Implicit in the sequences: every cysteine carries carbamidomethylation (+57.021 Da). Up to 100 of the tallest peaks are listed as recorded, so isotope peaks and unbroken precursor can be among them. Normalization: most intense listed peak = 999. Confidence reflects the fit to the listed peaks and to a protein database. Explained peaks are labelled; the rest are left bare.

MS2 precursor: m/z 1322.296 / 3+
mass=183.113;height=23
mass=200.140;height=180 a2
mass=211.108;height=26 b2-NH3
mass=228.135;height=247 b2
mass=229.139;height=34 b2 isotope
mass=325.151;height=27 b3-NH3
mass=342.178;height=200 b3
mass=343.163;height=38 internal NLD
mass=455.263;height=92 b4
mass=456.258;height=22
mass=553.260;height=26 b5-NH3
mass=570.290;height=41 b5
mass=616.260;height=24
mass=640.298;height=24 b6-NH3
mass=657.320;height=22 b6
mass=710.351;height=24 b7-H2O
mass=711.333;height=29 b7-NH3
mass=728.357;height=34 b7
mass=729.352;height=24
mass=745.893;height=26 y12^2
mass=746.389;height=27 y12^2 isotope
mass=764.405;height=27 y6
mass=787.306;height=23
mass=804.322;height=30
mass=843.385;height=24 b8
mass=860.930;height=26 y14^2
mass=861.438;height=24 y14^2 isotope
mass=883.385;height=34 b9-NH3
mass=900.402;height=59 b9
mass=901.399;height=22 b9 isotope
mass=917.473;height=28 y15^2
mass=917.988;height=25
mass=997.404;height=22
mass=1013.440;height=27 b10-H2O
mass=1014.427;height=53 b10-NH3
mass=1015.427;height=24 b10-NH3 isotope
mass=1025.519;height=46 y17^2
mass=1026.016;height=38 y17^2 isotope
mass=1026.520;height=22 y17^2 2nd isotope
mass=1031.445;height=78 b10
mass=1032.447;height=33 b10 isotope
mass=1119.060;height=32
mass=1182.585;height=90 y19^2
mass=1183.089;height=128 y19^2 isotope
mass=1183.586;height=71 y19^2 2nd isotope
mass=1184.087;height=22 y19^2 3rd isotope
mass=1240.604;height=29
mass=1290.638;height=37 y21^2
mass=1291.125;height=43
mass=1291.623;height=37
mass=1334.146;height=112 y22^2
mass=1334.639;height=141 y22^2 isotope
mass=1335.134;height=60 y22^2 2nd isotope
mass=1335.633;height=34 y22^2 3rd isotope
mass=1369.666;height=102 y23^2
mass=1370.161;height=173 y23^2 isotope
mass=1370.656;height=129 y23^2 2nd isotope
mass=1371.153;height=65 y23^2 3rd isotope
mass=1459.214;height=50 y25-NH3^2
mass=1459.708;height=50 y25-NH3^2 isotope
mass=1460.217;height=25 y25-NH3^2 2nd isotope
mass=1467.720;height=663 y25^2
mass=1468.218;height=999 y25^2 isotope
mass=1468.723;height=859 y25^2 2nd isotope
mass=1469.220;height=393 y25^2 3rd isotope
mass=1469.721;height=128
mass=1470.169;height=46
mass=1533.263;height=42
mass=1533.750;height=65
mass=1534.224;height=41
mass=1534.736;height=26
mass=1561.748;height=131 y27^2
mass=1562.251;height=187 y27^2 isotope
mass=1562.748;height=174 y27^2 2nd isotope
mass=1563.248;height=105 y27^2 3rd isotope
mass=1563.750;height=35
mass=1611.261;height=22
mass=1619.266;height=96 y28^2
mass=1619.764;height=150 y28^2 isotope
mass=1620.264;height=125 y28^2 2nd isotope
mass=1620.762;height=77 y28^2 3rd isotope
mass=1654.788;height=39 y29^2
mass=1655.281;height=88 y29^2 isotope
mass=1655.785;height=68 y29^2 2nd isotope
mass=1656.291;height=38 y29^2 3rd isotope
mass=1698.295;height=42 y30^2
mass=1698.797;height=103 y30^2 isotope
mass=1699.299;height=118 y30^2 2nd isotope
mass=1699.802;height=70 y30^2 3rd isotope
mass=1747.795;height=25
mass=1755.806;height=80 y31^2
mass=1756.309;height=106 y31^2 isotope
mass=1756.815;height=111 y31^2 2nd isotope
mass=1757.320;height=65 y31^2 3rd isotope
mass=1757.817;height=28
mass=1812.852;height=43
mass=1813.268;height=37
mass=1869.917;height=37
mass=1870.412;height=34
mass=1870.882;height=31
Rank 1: NINLDSADGMPVASTDQWSELTEAERLQENLQAYR
Match confidence: 0.99
Modifications: none
Elemental formula: C167H262N48O62S
Explained intensity: 89%
Measured neutral mass: 3963.866 Da

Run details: Sample origin: Homo sapiens. enzyme=trypsin. The method of fragmentation was HCD.